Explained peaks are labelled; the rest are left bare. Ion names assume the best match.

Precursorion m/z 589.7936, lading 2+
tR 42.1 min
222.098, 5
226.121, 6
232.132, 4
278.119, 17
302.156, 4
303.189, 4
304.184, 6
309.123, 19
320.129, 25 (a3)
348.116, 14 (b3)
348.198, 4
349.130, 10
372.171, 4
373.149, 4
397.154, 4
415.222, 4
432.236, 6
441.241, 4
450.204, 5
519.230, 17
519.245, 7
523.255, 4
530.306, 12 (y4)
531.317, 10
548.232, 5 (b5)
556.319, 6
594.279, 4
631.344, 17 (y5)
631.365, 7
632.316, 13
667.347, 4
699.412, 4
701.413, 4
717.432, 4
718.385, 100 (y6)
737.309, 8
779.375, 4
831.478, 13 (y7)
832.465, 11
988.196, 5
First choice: (fo)-GDFISTVQQR
Match confidence: 35%
Observed mass: 1177.573 Da

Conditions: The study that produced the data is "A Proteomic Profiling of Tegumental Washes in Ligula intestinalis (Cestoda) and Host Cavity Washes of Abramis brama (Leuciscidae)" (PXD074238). The study characterises the host–parasite interface between Ligula intestinalis plerocercoids and their fish host, the common bream. Proteomes of tegumental washes from the parasite surface and of body cavity washes from infected and uninfected bream were compared, with each sample run in duplicate. The sample: extract: PBS wash with protease inhibitors. Proteolytic enzyme: trypsin. Note that the instrument was timsTOF Pro.